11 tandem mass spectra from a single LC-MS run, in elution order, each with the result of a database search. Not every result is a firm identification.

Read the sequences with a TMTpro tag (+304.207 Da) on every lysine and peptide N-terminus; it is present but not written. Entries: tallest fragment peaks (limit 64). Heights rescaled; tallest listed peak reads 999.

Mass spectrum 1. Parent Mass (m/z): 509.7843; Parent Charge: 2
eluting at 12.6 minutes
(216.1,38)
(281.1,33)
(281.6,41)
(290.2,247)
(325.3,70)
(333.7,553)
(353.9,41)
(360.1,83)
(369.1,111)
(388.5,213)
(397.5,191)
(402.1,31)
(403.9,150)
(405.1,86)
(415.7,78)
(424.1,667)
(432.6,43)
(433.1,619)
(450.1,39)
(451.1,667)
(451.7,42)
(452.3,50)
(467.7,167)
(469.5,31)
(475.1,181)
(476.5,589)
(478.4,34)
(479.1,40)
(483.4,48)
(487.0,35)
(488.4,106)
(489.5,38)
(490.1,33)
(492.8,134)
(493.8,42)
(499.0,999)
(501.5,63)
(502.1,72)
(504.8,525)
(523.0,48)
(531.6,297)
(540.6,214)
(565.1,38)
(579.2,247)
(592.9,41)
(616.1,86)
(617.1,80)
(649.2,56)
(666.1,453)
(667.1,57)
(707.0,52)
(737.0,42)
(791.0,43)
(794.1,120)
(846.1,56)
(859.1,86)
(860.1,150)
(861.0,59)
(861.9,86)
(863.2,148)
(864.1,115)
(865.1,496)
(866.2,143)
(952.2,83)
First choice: not identified

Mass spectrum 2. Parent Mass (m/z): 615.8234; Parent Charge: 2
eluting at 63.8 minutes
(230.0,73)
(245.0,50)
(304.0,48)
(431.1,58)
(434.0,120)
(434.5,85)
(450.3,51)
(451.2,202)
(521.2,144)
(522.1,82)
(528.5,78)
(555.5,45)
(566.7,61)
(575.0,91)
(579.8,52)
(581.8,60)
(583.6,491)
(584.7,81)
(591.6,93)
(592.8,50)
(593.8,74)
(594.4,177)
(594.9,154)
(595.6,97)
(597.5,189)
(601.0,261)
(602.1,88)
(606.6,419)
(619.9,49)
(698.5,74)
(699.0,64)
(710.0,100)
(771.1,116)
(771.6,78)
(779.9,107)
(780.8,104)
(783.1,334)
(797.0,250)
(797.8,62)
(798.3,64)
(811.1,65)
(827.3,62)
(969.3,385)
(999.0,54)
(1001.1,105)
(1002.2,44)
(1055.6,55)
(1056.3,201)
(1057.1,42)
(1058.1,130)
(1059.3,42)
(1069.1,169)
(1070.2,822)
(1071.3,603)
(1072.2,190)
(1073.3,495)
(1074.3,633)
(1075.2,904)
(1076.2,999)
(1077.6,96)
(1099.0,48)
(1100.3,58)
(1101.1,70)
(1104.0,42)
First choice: ESVYWSR
Posterior probability: 85%
Chemical formula: C50[13C]7H84N12[15N]2O16
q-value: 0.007
Order not shown by the fragments: V3-Y4
Annotated peaks:
mz,ion
245.0,y2-NH3
431.1,y3-NH3
434.0,b1
521.2,b2
606.6,precursor-H2O++
710.0,y5
783.1,b4
797.0,y6
969.3,b5
1056.3,b6

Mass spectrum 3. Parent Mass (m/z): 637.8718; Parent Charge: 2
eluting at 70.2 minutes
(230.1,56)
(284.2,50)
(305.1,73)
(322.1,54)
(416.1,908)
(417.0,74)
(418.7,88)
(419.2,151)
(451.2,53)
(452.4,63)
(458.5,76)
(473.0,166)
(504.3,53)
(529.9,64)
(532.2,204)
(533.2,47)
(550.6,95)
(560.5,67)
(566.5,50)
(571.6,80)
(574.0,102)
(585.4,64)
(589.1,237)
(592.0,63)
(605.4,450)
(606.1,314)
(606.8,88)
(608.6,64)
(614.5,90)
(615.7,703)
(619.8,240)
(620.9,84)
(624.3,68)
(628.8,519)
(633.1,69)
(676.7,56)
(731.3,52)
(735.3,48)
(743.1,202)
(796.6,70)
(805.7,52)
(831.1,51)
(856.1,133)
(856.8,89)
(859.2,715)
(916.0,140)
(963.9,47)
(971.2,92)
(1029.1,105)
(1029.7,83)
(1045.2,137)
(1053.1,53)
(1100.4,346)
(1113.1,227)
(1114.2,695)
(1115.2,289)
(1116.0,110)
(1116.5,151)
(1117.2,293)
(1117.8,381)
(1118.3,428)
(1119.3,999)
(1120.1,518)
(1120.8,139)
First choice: NLTPEGIAR
Posterior probability: 65%
Annotated peaks:
mz,ion
416.1,y4
417.0,y4 iso1
419.2,b1
504.3,a2
532.2,b2
533.2,b2 iso1
605.4,a3
624.3,y6-H2O
628.8,precursor-H2O++
633.1,b3
743.1,y7
856.1,y8
859.2,b5
1100.4,b8

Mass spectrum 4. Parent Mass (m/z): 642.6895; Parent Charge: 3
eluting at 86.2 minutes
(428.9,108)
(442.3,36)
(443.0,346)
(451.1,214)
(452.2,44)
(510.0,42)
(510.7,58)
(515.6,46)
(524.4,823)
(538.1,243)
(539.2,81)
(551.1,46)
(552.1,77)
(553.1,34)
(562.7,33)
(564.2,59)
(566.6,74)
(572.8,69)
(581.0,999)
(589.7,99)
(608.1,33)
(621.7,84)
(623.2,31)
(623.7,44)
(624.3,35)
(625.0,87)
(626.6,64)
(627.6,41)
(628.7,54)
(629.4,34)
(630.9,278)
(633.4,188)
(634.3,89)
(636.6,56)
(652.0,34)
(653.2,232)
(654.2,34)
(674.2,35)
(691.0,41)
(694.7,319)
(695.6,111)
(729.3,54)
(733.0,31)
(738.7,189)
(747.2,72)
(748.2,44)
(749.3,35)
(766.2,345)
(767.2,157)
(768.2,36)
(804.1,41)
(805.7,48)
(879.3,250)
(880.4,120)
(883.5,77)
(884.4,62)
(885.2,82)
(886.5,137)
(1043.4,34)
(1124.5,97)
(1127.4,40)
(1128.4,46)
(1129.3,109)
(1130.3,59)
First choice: VNDNHYILDSK
Posterior probability: 98%
Chemical formula: C73[13C]14H138N18[15N]4O26
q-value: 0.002
Order not shown by the fragments: V1-D3
Annotated peaks:
mz,ion
443.0,b5++
451.1,y1
452.2,y1 iso1
524.4,b6++
538.1,y2
539.2,y2 iso1
581.0,b7++
633.4,b3
634.3,b3 iso1
653.2,y3
654.2,y3 iso1
694.7,b9++
738.7,b10++
747.2,b4
766.2,y4
767.2,y4 iso1
879.3,y5
880.4,y5 iso1

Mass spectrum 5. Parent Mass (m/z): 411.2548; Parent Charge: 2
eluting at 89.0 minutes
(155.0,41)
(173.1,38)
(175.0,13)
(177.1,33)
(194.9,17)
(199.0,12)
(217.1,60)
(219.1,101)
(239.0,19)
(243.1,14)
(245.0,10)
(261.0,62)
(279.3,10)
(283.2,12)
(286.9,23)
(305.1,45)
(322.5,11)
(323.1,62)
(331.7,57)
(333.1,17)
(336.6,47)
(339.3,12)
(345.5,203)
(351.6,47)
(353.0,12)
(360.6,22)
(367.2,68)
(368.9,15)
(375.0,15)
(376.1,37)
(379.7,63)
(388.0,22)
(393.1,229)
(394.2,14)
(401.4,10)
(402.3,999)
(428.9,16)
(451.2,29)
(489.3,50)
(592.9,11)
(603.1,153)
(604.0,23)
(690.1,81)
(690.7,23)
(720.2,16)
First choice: no peptide assigned

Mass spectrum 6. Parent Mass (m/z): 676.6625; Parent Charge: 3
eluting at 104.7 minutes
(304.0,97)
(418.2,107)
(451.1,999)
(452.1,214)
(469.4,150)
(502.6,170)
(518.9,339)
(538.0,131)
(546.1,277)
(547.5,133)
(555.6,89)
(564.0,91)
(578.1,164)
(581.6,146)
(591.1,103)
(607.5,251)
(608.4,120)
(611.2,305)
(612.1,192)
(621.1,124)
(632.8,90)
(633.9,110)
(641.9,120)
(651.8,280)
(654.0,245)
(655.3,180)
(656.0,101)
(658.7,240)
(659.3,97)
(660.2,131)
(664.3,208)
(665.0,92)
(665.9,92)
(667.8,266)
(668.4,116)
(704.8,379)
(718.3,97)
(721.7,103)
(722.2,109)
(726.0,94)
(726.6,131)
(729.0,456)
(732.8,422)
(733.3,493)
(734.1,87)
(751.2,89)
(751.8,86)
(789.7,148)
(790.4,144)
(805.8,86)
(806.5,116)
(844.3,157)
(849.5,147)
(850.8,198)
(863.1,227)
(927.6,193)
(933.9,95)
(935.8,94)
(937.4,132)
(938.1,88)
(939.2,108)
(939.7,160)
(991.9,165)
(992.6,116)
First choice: ESTEGEVGELM[Oxidation]ELER
Posterior probability: 85%
Chemical formula: C77[13C]7H139N19[15N]2O34S
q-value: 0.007
Order not shown by the fragments: E1-G5, E9-L10, M11-L13
Annotated peaks:
mz,ion
304.0,y2
518.9,b7++
547.5,b8++
611.2,y10++
668.4,b10++
732.8,b11-H2O++
790.4,b5-H2O
806.5,y6 or b12++
863.1,b13++
927.6,b14++
937.4,b6
992.6,y8

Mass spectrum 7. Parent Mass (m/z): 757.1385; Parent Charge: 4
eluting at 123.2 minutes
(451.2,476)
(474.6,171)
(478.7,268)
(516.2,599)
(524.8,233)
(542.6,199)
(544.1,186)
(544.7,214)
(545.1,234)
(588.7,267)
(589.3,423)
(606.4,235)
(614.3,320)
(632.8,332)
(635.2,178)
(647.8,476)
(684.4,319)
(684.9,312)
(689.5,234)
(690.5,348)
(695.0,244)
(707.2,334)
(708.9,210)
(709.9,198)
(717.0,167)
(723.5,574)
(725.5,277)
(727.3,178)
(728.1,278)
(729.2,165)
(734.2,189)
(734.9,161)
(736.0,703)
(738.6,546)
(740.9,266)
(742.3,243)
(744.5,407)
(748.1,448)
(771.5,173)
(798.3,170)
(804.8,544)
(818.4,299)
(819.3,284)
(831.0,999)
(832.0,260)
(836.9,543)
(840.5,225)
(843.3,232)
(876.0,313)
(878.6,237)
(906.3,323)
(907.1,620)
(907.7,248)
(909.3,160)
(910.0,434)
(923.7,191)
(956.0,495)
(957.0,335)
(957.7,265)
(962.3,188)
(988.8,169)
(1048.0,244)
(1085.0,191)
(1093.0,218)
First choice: not identified

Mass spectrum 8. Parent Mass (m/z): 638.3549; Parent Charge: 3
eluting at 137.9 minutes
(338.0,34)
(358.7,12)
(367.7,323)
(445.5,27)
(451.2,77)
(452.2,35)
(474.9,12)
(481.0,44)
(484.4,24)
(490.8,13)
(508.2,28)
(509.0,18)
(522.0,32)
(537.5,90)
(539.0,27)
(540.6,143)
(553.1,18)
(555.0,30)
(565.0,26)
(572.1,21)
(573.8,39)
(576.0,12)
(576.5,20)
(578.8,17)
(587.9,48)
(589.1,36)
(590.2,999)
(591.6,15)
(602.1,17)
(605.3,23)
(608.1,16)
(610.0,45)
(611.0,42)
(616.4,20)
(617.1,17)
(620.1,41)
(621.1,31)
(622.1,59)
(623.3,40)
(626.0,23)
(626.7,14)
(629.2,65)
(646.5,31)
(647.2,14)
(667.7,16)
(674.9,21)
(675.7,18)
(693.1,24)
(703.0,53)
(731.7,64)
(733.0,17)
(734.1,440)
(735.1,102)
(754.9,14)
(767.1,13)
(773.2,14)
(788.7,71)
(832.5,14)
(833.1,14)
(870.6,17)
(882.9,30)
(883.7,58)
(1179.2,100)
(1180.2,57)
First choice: ADEISM[Oxidation]LVPDAK
Posterior probability: 80%
Annotated peaks:
mz,ion
367.7,y4++
451.2,y1
522.0,y2
540.6,b7++
590.2,b8++
731.7,b11++
734.1,y4
735.1,y4 iso1
1179.2,b8

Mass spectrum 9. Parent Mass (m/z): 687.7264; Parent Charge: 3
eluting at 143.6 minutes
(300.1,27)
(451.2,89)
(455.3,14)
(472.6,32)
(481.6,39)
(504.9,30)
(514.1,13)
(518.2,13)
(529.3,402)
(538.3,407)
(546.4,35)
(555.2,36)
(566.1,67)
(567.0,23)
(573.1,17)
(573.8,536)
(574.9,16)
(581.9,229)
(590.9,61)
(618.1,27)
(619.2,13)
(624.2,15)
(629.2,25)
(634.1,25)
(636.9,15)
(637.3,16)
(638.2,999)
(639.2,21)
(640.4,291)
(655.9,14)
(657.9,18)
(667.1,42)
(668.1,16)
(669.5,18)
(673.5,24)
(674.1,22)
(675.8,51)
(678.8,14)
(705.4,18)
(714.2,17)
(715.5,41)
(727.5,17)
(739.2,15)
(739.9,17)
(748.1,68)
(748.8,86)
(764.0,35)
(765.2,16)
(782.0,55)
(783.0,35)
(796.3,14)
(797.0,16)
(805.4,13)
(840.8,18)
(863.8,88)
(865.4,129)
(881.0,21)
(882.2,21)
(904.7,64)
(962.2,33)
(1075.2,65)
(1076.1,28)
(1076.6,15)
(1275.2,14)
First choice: AGTVLYVTAVDTDK
Posterior probability: 80%
Annotated peaks:
mz,ion
451.2,y1
555.2,b8++
566.1,y2
567.0,y2 iso1
581.9,b9-H2O++
590.9,b9++
640.4,b10++
667.1,y3
668.1,y3 iso1
748.8,b12++
782.0,y4
783.0,y4 iso1

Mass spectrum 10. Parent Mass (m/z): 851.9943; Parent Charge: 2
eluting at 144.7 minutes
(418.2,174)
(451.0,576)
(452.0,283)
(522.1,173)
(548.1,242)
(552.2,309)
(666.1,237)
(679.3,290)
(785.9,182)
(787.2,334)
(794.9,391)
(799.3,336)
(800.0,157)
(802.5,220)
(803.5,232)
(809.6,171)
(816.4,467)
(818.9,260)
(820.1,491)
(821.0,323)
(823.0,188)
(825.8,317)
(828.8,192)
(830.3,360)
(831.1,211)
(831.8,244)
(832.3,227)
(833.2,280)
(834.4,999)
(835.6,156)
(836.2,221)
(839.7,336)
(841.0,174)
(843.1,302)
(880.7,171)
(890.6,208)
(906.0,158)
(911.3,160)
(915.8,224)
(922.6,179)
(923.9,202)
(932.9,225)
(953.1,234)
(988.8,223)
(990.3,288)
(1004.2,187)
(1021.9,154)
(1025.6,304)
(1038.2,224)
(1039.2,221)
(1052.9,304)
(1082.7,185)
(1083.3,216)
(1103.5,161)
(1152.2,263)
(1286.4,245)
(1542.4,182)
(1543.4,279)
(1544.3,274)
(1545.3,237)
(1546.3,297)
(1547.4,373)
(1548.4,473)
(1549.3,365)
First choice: FQTIEDITK
Posterior probability: 45%
Annotated peaks:
mz,ion
451.0,y1
552.2,y2 or a2
843.1,precursor-H2O++
1038.2,b6

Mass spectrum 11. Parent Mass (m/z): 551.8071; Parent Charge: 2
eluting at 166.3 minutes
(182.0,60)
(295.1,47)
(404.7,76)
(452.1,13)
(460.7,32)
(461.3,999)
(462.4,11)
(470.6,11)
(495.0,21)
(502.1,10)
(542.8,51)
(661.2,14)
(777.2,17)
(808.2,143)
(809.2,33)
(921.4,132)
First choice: unidentified

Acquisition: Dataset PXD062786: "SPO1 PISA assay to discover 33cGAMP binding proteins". In terms of species, the sample is from Bacillus phage SPO1. Sample conditions: material: phage-infected cell lysate; extract: soluble protein after heat treatment (PISA); multiplexed conditions: buffer control, 3′3′-cGAMP 200 µM, 3′3′-cGG 200 µM; heat gradient 48–58 °C. Protease for the digest: trypsin. Spectra from Orbitrap Eclipse, fragmentation method CID. Fragment tolerance: 0.5 m/z.